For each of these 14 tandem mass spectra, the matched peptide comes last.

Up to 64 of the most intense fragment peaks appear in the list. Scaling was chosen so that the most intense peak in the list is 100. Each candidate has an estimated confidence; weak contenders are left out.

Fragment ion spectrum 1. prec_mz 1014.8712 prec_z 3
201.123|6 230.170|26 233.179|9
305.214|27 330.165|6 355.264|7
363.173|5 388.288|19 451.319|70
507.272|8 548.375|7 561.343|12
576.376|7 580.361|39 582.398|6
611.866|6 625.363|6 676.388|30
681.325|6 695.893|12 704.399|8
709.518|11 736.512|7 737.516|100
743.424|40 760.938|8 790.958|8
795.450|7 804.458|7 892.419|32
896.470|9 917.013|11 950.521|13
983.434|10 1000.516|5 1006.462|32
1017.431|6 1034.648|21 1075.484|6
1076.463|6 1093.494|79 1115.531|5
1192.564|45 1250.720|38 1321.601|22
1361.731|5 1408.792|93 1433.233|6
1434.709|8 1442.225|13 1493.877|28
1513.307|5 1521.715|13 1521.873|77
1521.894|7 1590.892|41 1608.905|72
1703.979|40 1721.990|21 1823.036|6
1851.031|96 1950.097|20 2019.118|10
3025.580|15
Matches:
#1 [+304.2071]-K[+304.2071]PAESETGLSLEVSNC[+45.9877]YEK[+304.2071] (0.90)
Fragment annotation:
737.516 → b1
1851.031 → b12
1408.792 → b8
1093.494 → y6
1521.873 → b9
1608.905 → b10
451.319 → y1
1192.564 → y7
1590.892 → b10-H2O
743.424 → y3
1703.979 → b11-H2O
580.361 → y2
1250.720 → b6
892.419 → y4
1006.462 → y5
676.388 → b7(2+)
1493.877 → a9
305.214 → cleaved tag
1321.601 → y8
1721.990 → b11
1034.648 → b4
1950.097 → b13
1521.715 → y10
561.343 → b5(2+)
695.893 → b8-H2O(2+)
917.013 → b12-H2O(2+)
709.518 → a1
2019.118 → b14-H2O
1823.036 → a12
1075.484 → y6-H2O
330.165 → internal SLE
201.123 → internal LS
1076.463 → y6-NH3

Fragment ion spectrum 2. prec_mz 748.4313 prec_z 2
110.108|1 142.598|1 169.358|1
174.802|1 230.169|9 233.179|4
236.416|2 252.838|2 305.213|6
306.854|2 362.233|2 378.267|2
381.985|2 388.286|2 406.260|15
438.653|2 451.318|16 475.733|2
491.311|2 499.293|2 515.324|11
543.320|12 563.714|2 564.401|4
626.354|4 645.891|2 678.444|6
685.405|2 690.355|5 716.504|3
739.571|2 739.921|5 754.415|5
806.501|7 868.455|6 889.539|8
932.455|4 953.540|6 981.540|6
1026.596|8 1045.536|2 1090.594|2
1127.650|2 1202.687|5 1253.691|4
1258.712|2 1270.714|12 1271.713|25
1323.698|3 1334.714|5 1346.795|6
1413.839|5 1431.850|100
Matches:
#1 (tmtpro)-THM(ox)QNIK(tmtpro) (0.99)
Fragment annotation:
451.318 → y1
406.260 → b1
543.320 → b2
515.324 → a2
1026.596 → y6-CH4SO
889.539 → y5-CH4SO
806.501 → y4
305.213 → cleaved tag
953.540 → y5
868.455 → b5-CH4SO
981.540 → b6-CH4SO
678.444 → y3
739.921 → parent-NH3(2+)
754.415 → b4-CH4SO
690.355 → b3
626.354 → b3-CH4SO
932.455 → b5
564.401 → y2
1090.594 → y6
378.267 → a1
1045.536 → b6

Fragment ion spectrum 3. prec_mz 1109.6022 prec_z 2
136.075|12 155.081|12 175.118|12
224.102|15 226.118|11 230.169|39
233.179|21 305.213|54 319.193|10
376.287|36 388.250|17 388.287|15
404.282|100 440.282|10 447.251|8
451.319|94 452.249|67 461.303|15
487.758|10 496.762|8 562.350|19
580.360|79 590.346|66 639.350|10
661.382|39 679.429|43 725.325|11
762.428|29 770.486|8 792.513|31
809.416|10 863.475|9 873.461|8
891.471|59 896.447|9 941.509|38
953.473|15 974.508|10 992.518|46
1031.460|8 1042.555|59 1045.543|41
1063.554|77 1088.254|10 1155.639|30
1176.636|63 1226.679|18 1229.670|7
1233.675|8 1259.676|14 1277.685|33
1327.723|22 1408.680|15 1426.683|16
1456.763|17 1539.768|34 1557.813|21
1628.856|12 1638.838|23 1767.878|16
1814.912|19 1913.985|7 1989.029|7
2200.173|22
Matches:
#1 [+304.2071]-VGEATETALTC[+45.9877]LVEK[+304.2071] (0.90)
Fragment annotation:
404.282 → b1
451.319 → y1
580.360 → y2
1063.554 → b8
590.346 → b3
1176.636 → b9
1042.555 → y6
891.471 → b6
305.213 → cleaved tag
992.518 → b7
679.429 → y3
1045.543 → b8-H2O
661.382 → b4
941.509 → y5
376.287 → a1
1539.768 → b12
1277.685 → b10
792.513 → y4
1155.639 → y7
762.428 → b5
1638.838 → b13
1327.723 → y9
1557.813 → y11
1814.912 → y14
562.350 → a3
1226.679 → y8
1456.763 → y10
1426.683 → b11
1767.878 → b14
461.303 → b2
1408.680 → b11-H2O
1259.676 → b10-H2O
1628.856 → y12
974.508 → b7-H2O
863.475 → a6
873.461 → b6-H2O

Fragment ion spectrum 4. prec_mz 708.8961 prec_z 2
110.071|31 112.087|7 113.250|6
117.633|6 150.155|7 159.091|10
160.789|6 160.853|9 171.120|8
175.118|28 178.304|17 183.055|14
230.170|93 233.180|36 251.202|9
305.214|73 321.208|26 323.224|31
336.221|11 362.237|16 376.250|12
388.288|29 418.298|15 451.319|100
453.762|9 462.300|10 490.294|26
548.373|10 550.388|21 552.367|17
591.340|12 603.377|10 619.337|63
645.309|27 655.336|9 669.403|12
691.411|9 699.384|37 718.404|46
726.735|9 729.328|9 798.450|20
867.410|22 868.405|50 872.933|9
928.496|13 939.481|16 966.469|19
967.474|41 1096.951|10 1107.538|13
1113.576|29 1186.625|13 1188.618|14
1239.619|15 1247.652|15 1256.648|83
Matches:
#1 [+304.2071]-GQEVC[+45.9877]VK[+304.2071] (0.90)
Fragment annotation:
451.319 → y1
305.214 → cleaved tag
619.337 → b3
718.404 → b4
699.384 → y3
490.294 → b2
550.388 → y2
798.450 → y4
966.469 → b6
362.237 → b1
591.340 → a3
462.300 → a2

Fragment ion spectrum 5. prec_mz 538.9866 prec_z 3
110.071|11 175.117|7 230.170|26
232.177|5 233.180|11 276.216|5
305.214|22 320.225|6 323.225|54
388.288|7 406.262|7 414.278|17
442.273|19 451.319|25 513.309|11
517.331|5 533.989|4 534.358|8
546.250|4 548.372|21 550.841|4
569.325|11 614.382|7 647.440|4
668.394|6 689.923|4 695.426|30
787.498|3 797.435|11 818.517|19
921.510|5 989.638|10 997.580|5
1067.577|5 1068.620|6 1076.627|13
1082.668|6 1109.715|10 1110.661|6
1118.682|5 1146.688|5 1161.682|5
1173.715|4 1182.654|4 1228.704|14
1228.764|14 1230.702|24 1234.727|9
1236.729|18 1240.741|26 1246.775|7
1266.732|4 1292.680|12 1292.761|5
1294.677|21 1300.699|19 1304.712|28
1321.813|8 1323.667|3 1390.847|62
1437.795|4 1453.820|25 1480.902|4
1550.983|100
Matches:
#1 (tmtpro)-TYVENRPK(tmtpro) (0.90)
Fragment annotation:
451.319 → y1
305.214 → cleaved tag
548.372 → y2
818.517 → y4
797.435 → b4
569.325 → b2
406.262 → b1
668.394 → b3
1067.577 → b6

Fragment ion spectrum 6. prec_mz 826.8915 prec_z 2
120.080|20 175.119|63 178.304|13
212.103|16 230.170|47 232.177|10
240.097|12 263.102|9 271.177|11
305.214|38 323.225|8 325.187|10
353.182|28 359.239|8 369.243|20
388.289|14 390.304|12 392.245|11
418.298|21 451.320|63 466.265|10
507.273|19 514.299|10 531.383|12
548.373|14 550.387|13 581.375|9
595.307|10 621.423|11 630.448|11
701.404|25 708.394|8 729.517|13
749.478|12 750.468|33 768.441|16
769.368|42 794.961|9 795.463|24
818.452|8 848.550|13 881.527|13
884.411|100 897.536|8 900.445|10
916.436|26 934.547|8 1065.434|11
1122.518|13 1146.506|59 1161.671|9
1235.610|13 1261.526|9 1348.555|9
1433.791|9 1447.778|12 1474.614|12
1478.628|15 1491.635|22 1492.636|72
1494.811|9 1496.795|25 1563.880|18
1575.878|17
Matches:
#1 [+304.2071]-SDFDFC[+45.9877]QTAIR (0.90)
Fragment annotation:
884.411 → y7
175.119 → y1
1146.506 → y9
769.368 → b4
305.214 → cleaved tag
916.436 → b5
120.080 → immonium F
507.273 → b2
392.245 → b1
271.177 → y2-NH3
1065.434 → b6
1348.555 → b9-NH3
1261.526 → y10
359.239 → y3

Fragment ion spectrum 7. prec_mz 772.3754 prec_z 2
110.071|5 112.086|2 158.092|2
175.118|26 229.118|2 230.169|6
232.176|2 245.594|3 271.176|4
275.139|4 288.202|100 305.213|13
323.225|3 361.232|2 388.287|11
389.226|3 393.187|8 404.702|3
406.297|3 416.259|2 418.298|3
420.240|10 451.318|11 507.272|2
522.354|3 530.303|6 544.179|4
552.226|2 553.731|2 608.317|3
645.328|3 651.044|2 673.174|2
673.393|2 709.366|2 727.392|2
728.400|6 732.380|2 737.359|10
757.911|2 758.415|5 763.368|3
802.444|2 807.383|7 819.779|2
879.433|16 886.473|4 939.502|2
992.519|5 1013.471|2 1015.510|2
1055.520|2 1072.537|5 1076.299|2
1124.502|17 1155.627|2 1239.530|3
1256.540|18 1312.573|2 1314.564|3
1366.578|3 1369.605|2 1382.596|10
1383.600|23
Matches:
#1 [+304.2071]-DSTEAAIC[+45.9877]DIR (0.90)
Fragment annotation:
288.202 → y2
175.118 → y1
1256.540 → b9
1124.502 → y10
879.433 → b6
305.213 → cleaved tag
737.359 → b4
420.240 → b1
807.383 → y7
992.519 → b7
271.176 → y2-NH3
763.368 → parent-H2O(2+)
608.317 → b3
112.086 → immonium R-NH3
158.092 → y1-NH3
507.272 → b2
552.226 → y4
709.366 → a4
229.118 → internal DI

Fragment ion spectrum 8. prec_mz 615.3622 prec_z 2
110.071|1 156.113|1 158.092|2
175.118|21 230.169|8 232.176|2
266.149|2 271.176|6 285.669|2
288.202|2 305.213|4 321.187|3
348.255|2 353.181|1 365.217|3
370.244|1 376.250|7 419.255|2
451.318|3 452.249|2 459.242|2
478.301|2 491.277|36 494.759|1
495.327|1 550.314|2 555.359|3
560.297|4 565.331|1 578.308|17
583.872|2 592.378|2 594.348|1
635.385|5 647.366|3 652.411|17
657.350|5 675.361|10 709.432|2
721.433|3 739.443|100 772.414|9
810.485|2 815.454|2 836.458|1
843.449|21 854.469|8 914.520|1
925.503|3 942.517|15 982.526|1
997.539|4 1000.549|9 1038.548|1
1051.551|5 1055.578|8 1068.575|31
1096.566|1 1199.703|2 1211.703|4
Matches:
#1 (tmtpro)-ADSPPAVIR (0.99)
Fragment annotation:
739.443 → y7
491.277 → b2
175.118 → y1
843.449 → b6
578.308 → b3
652.411 → y6
942.517 → b7
675.361 → b4
772.414 → b5
854.469 → y8
376.250 → b1
271.176 → y2-NH3
635.385 → y6-NH3
657.350 → b4-H2O
305.213 → cleaved tag
560.297 → b3-H2O
365.217 → internal PPAV
721.433 → y7-H2O
647.366 → a4
555.359 → y5
288.202 → y2
266.149 → internal PPA
348.255 → a1
478.301 → internal PPAVI
158.092 → y1-NH3
815.454 → a6
550.314 → a3
353.181 → internal SPPA
914.520 → a7
370.244 → y3-NH3
836.458 → y8-H2O

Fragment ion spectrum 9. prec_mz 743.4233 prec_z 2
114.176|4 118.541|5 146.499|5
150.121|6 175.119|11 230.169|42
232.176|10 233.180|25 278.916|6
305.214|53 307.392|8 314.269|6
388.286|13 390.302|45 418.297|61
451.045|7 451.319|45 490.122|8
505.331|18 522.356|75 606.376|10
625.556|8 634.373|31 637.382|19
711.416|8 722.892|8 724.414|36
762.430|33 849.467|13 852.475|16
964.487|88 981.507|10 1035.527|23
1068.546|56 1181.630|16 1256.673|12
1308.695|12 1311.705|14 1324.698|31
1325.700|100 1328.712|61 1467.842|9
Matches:
#1 (tmtpro)-ISEQSDAK(tmtpro) (0.99)
Fragment annotation:
964.487 → b6
522.356 → y2
418.297 → b1
1068.546 → y7
305.214 → cleaved tag
390.302 → a1
451.319 → y1
724.414 → y4
762.430 → b4
634.373 → b3
1035.527 → b7
637.382 → y3
505.331 → b2
852.475 → y5
849.467 → b5
981.507 → y6
606.376 → a3

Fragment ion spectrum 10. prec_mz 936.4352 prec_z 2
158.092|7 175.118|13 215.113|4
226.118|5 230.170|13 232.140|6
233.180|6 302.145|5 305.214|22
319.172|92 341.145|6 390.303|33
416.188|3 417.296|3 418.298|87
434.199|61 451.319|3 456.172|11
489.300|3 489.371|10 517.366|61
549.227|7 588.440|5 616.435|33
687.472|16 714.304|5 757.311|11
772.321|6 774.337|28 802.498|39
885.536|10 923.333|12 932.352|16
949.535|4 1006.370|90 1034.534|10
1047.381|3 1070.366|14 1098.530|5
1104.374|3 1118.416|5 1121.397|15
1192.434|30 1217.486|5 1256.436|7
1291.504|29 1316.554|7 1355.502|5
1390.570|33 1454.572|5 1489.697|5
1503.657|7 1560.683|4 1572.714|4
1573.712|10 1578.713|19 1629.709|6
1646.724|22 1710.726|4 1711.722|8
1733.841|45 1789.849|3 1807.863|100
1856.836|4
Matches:
#1 [+304.2071]-LVVADM[+15.9949]C[+45.9877]PQDDSGR (0.90)
Fragment annotation:
319.172 → y3
1006.370 → y9-CH4SO
418.298 → b1
517.366 → b2
434.199 → y4
802.498 → b5
390.303 → a1
616.435 → b3
1390.570 → y13-CH4SO
1192.434 → y11-CH4SO
1291.504 → y12-CH4SO
774.337 → y7
305.214 → cleaved tag
687.472 → b4
1121.397 → y10-CH4SO
1070.366 → y9
175.118 → y1
923.333 → y8
456.172 → internal PQDD
757.311 → y7-NH3
885.536 → b6-CH4SO
489.371 → a2
1034.534 → b7-CH4SO
1256.436 → y11
549.227 → y5
158.092 → y1-NH3
341.145 → internal PQD
232.140 → y2
1098.530 → b7
588.440 → a3
1489.697 → b11-CH4SO
226.118 → internal PQ
1454.572 → y13
302.145 → y3-NH3
1355.502 → y12
949.535 → b6
215.113 → y2-NH3
416.188 → y4-H2O

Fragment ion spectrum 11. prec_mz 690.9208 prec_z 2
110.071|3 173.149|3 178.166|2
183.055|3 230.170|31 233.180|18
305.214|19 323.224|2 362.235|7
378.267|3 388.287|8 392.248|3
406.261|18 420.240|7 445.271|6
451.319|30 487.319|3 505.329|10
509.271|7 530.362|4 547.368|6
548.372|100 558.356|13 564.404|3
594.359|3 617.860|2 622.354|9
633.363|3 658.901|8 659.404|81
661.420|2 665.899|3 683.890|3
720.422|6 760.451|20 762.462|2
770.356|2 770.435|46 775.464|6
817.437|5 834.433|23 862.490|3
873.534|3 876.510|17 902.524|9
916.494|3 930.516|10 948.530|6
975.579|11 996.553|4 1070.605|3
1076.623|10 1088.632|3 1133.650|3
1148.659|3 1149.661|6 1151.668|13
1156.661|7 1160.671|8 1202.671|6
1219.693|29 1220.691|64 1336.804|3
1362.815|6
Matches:
#1 (tmtpro)-SLGVGDPK(tmtpro) (0.95)
Fragment annotation:
548.372 → y2
451.319 → y1
305.214 → cleaved tag
876.510 → y6
505.329 → b2
930.516 → b7
902.524 → a7
720.422 → y4
530.362 → y2-H2O
487.319 → b2-H2O
392.248 → b1
661.420 → b4

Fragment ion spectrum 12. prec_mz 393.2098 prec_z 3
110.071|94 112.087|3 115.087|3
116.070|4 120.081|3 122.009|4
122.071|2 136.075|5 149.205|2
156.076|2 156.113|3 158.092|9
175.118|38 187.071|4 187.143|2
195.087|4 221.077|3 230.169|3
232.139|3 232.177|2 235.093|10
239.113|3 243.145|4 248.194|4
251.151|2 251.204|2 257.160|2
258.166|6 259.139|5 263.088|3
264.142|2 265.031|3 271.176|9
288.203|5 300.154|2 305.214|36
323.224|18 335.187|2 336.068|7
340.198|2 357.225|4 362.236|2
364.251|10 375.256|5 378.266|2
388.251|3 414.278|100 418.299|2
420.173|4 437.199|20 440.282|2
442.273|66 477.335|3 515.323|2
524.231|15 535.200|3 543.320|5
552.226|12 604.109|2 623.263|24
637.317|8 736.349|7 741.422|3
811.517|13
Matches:
#1 [+304.2071]-HLADC[+45.9877]IR (0.90)
Fragment annotation:
414.278 → a1
110.071 → immonium H
442.273 → b1
175.118 → y1
305.214 → cleaved tag
623.263 → y5
437.199 → y3
552.226 → y4
235.093 → internal C[+45.9877]I-CO
158.092 → y1-NH3
271.176 → y2-NH3
736.349 → y6
336.068 → internal ADC[+45.9877]
288.203 → y2
420.173 → y3-NH3
187.071 → internal AD
263.088 → internal C[+45.9877]I
112.087 → immonium R-NH3
741.422 → b4
535.200 → y4-NH3
265.031 → internal DC[+45.9877]
300.154 → internal LAD

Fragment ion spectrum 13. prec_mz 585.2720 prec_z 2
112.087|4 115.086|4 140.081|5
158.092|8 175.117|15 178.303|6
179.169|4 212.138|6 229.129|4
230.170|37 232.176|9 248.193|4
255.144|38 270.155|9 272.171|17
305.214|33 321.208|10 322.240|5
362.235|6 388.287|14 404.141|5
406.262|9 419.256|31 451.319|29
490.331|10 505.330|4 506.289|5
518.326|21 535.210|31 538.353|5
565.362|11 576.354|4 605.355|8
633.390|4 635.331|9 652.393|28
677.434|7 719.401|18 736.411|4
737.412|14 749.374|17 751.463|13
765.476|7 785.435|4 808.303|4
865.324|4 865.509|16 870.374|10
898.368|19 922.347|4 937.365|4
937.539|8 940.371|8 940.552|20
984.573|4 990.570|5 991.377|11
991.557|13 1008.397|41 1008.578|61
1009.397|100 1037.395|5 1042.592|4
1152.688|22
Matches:
#1 [+304.2071]-GGSEGGC[+45.9877]PR (0.90)
Fragment annotation:
255.144 → y2-NH3
305.214 → cleaved tag
535.210 → y5
419.256 → b2
898.368 → b7
749.374 → b6
272.171 → y2
175.117 → y1
870.374 → a7
635.331 → b4
158.092 → y1-NH3
362.235 → b1
404.141 → y3-NH3
506.289 → b3
808.303 → y8
112.087 → immonium R-NH3

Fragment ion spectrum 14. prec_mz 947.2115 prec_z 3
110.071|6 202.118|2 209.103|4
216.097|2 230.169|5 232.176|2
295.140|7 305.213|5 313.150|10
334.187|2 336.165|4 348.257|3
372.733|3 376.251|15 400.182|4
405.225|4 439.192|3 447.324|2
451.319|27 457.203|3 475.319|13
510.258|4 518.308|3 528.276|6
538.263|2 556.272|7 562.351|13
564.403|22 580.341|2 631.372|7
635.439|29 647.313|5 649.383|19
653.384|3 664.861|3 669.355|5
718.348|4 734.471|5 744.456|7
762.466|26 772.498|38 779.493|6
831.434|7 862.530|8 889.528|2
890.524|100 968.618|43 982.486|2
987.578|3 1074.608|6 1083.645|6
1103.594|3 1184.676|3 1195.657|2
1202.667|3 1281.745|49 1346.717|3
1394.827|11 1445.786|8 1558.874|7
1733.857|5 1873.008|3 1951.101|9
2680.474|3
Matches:
#1 (tmtpro)-AVSSLQPSQSGVLPTDPVHAIK(tmtpro) (0.99)
Fragment annotation:
890.524 → b6
1281.745 → y9
968.618 → y6
772.498 → y4
635.439 → y3
451.319 → y1
762.466 → b5
564.403 → y2
649.383 → b4
376.251 → b1
475.319 → b2
562.351 → b3
1394.827 → y10
313.150 → internal QPS
862.530 → a6
1445.786 → b12
295.140 → internal QPS-H2O
556.272 → internal PSQSGV
631.372 → b4-H2O
1558.874 → b13
744.456 → b5-H2O
1083.645 → y7
110.071 → immonium H
1074.608 → b8
305.213 → cleaved tag
647.313 → internal PTDPVH
734.471 → a5
209.103 → internal HA
405.225 → internal PVHA
400.182 → internal PSQS
510.258 → internal PTDPV
348.257 → a1
457.203 → internal PSQSG
1202.667 → b9
518.308 → internal PVHAI
987.578 → b7
1346.717 → b11
334.187 → internal PVH
447.324 → a2
216.097 → internal SQ

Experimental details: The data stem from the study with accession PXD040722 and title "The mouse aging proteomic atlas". In terms of species, the sample is from Mus musculus. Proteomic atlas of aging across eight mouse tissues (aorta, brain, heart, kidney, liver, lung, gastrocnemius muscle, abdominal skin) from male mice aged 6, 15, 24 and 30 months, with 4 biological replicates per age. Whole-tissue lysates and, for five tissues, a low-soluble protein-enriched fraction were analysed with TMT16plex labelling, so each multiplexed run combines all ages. The protease here was trypsin. Spectra were acquired on Orbitrap Fusion Lumos.